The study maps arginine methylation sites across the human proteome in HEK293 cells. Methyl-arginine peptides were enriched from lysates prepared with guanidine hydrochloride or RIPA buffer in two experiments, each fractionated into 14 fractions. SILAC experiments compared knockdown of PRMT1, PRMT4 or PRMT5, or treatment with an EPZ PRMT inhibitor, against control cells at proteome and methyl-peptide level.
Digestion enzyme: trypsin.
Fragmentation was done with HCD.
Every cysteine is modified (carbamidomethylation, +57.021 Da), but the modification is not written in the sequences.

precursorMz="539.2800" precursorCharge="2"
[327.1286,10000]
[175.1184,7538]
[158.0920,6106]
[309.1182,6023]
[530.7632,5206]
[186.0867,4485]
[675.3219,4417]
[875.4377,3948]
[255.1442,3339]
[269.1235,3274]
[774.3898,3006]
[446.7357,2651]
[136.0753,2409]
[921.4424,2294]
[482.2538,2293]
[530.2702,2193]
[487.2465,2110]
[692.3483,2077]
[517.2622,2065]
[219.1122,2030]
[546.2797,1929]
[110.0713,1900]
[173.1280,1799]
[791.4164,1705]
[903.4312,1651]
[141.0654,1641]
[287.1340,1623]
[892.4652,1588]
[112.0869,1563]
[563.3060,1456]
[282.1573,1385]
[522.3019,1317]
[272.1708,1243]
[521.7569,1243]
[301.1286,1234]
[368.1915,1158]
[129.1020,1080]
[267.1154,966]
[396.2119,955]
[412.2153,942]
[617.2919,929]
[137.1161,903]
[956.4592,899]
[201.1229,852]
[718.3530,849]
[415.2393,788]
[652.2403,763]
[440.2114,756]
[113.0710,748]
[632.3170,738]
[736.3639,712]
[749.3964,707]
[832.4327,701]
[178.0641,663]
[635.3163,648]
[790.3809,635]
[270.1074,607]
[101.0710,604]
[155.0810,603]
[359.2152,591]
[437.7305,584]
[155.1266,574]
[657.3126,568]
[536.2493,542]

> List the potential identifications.
NATVEMTRR
How sure: probable, 90%

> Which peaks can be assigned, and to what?
175.1184 y1, 158.0920 a2, 530.7632 precursor-NH3²⁺, 186.0867 b2, 675.3219 y5-NH3, 875.4377 y7-NH3, 269.1235 b3-H2O, 774.3898 y6-NH3, 446.7357 y7²⁺, 482.2538 y8²⁺, 530.2702 precursor-H2O²⁺, 692.3483 y5, 546.2797 y4-NH3, 173.1280 int. TV-CO, 791.4164 y6, 903.4312 b8, 287.1340 b3, 892.4652 y7, 112.0869 Imm-R-NH3, 563.3060 y4, 282.1573 y4²⁺, 368.1915 b4-H2O, 396.2119 y6²⁺, 201.1229 int. TV, 415.2393 y3-NH3, 270.1074 b3-NH3, 437.7305 y7-H2O²⁺

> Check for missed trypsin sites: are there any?
1; cleavage was missed after R8.

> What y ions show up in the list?
y1, y4, y5, y6, y7 and y8.

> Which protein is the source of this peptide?
Mothers against decapentaplegic homolog 2 (SMAD2, Q15796), residues 322 to 330.